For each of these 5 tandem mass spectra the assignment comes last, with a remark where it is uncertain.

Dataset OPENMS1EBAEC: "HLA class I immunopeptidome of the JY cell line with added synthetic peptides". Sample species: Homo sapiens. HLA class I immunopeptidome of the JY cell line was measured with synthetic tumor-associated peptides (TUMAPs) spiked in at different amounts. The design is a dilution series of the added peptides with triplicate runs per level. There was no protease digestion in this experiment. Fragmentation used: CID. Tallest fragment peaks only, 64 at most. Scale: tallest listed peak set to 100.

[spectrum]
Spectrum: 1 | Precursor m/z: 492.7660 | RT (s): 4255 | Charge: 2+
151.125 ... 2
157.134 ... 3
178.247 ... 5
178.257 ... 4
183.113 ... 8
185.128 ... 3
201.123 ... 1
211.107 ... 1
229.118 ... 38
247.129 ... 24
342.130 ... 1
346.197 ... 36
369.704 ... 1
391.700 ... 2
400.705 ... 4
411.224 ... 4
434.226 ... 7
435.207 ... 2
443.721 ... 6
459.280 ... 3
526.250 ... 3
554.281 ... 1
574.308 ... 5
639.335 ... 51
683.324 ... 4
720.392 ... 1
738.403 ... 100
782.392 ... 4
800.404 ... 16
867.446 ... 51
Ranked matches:
* ALPEDLVEV 0.99
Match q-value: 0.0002
Assignments:
738.403	b7
639.335	b6
867.446	b8
229.118	y2-18
346.197	y3
247.129	y2
800.404	y7
574.308	y5
683.324	internal PEDLVE
782.392	y7-18
411.224	b4
459.280	y4
157.134	a2
526.250	b5
185.128	b2
554.281	internal PEDLV
720.392	b7-18
342.130	internal PED

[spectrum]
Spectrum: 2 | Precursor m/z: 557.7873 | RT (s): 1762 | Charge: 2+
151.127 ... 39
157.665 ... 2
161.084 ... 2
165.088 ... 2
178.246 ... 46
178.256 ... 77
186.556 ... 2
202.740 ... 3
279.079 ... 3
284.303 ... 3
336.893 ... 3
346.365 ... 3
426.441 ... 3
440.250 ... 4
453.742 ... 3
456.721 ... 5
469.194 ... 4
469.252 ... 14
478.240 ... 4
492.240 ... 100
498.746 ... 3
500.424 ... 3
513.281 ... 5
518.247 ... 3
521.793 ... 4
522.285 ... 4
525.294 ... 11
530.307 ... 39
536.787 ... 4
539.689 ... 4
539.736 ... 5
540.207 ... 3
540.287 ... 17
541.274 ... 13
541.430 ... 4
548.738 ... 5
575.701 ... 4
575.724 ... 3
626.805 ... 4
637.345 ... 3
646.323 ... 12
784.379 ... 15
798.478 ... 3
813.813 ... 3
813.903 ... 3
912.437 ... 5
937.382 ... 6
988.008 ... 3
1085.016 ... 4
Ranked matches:
* RPTNPAM[+15.9949]QAL 0.99
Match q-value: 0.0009 | Protein's organism: Homo sapiens
Assignments:
492.240	b9^2
784.379	b7
469.252	b4
646.323	y6
456.721	b8^2
912.437	b8
478.240	y4
637.345	b6

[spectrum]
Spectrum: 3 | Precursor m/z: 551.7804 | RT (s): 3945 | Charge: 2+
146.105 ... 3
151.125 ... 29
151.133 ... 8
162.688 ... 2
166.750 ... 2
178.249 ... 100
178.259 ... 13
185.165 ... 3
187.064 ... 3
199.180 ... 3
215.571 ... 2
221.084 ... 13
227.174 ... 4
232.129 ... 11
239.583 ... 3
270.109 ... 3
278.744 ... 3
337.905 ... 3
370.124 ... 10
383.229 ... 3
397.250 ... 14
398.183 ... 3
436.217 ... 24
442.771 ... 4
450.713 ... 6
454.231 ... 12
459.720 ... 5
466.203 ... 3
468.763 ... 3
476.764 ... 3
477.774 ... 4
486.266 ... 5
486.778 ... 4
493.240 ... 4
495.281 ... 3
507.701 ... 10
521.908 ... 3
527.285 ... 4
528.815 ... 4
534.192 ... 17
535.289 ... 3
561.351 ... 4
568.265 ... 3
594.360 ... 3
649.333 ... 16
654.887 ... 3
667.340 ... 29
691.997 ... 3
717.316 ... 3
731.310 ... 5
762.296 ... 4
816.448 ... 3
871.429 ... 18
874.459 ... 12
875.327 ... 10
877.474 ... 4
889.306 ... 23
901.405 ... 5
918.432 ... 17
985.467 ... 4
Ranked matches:
* ALPGDNVGFNV 0.99
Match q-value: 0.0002
Assignments:
667.340	b7
436.217	y4
871.429	b9
918.432	y9
649.333	y6
454.231	b5
232.129	y2
901.405	y9-17
985.467	b10
535.289	y5
568.265	b6
270.109	internal PGD

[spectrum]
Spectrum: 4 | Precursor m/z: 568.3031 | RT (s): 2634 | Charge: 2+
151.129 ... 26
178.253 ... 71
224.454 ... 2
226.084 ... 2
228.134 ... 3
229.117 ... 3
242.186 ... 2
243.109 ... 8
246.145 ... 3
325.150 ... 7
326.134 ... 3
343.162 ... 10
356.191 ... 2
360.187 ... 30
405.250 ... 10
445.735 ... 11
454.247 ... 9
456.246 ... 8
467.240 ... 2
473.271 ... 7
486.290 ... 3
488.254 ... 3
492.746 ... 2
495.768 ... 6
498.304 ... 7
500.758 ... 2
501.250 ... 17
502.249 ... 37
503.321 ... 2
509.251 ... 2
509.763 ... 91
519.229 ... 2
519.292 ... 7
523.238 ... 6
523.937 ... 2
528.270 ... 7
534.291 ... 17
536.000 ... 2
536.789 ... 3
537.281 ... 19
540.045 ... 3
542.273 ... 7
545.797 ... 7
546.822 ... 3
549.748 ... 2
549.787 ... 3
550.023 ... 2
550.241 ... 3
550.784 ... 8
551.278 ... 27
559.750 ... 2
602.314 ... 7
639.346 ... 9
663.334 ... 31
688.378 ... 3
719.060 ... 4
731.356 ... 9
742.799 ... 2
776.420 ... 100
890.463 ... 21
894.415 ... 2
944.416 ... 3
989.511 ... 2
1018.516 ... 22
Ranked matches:
* KLYEEINQV 0.99
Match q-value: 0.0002 | Protein's organism: Homo sapiens
Assignments:
776.420	b6
509.763	b8^2
663.334	b5
360.187	y3
1018.516	b8
890.463	b7
501.250	b8-17^2
534.291	b4
445.735	b7^2
343.162	y3-17
405.250	b3
731.356	y6
243.109	internal NQ
456.246	y4-17
473.271	y4
602.314	y5
228.134	y2-18
229.117	y2-17
246.145	y2
242.186	b2
500.758	b8-18^2
894.415	y7
356.191	internal INQ

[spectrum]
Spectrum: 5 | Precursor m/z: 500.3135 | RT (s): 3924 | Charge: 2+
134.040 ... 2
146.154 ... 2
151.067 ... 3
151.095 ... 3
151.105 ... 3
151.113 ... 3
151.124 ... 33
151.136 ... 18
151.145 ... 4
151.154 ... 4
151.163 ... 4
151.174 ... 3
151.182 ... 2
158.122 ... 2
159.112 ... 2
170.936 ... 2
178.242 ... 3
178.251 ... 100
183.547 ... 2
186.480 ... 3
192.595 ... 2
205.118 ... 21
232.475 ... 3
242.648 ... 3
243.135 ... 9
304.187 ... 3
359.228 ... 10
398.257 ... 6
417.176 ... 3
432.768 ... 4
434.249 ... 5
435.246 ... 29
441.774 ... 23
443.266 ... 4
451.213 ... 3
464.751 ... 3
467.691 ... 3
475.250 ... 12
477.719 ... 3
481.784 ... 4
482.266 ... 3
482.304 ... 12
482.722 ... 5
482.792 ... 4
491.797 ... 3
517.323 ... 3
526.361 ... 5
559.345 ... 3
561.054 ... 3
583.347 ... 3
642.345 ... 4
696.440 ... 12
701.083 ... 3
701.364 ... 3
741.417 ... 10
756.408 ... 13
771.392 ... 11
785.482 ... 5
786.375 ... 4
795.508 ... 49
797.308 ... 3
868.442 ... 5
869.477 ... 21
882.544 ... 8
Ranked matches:
* RLAELLVSV 0.70
* something else 0.30
Assignments:
795.508	b7
441.774	b8^2
205.118	y2
696.440	b6
882.544	b8
398.257	b7^2
432.768	b8-18^2
491.797	prec-17^2
304.187	y3